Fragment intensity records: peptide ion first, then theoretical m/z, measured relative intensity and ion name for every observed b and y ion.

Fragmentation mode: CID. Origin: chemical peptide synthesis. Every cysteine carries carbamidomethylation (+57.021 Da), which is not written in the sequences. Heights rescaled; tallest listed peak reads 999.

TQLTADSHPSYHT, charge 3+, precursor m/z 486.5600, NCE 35
230.114 <293> [b2]
302.640 <11> [y5^2+]
343.198 <76> [b3]
414.685 <315> [y7^2+]
427.704 <76> [b8^2+]
444.245 <22> [b4]
472.199 <33> [y8^2+]
507.717 <65> [y9^2+]
558.241 <293> [y10^2+]
604.273 <87> [y5]
614.783 <999> [y11^2+]
630.309 <54> [b6]
669.807 <87> [b12^2+]
678.813 <11> [y12^2+]
854.400 <11> [b8]

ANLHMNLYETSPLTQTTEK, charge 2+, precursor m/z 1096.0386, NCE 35
377.203 <27> [y3]
436.230 <122> [b4]
478.251 <95> [y4]
502.767 <27> [y9^2+]
553.290 <27> [y10^2+]
567.271 <216> [b5]
594.279 <13> [b10^2+]
606.309 <81> [y5]
681.314 <216> [b6]
686.322 <27> [b12^2+]
707.357 <270> [y6]
755.885 <27> [y13^2+]
793.388 <27> [b14^2+]
794.398 <472> [b7]
812.907 <81> [y14^2+]
820.441 <54> [y7]
857.417 <13> [b15^2+]
878.427 <13> [y15^2+]
917.494 <904> [y8]
946.957 <216> [y16^2+]
957.461 <513> [b8]
958.465 <135> [b17^2+]
1003.499 <216> [y17^2+]
1004.526 <797> [y9]
1022.986 <95> [b18^2+]
1060.520 <391> [y18^2+]
1086.504 <702> [b9]
1105.573 <351> [y10]
1187.551 <283> [b10]
1234.616 <770> [y11]
1274.583 <283> [b11]
1397.679 <999> [y12]
1484.720 <189> [b13]
1510.764 <257> [y13]
1585.768 <175> [b14]
1624.807 <500> [y14]
1713.827 <135> [b15]
1755.847 <351> [y15]
1814.874 <54> [b16]
1892.906 <27> [y16]
1915.922 <40> [b17]

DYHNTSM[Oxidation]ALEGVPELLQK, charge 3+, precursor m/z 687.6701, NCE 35
364.221 <90> [y6^2+]
388.255 <10> [y3]
413.755 <10> [y7^2+]
468.679 <20> [b8^2+]
501.340 <20> [y4]
506.787 <10> [y9^2+]
525.221 <80> [b9^2+]
589.743 <140> [b10^2+]
598.848 <10> [y11^2+]
618.253 <200> [b11^2+]
630.382 <30> [y5]
631.247 <30> [b5]
667.788 <999> [b12^2+]
672.366 <30> [y12^2+]
727.435 <909> [y6]
780.835 <10> [b14^2+]
826.503 <40> [y7]
837.377 <30> [b15^2+]
865.315 <10> [b7]
883.525 <130> [y8]
893.919 <30> [b16^2+]
936.352 <30> [b8]
957.949 <70> [b17^2+]
1012.567 <50> [y9]
1049.436 <20> [b9]
1178.478 <10> [b10]
1235.500 <30> [b11]
1334.568 <30> [b12]

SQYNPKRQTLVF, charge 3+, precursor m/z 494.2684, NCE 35
166.086 <110> [y1]
216.098 <90> [b2]
265.155 <20> [y2]
479.286 <10> [y4]
552.283 <60> [b9^2+]
608.825 <70> [b10^2+]
633.354 <999> [y10^2+]
658.359 <799> [b11^2+]
697.383 <20> [y11^2+]

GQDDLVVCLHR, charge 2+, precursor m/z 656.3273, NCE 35
301.114 <30> [b3]
312.178 <130> [y2]
416.141 <90> [b4]
425.262 <160> [y3]
448.760 <50> [y7^2+]
506.274 <110> [y8^2+]
529.225 <120> [b5]
563.787 <210> [y9^2+]
569.271 <10> [b10^2+]
585.293 <639> [y4]
627.817 <20> [y10^2+]
628.294 <180> [b6]
684.361 <999> [y5]
727.362 <80> [b7]
783.429 <559> [y6]
887.393 <30> [b8]
896.513 <200> [y7]
1000.477 <50> [b9]
1011.540 <80> [y8]
1126.567 <180> [y9]
1137.536 <150> [b10]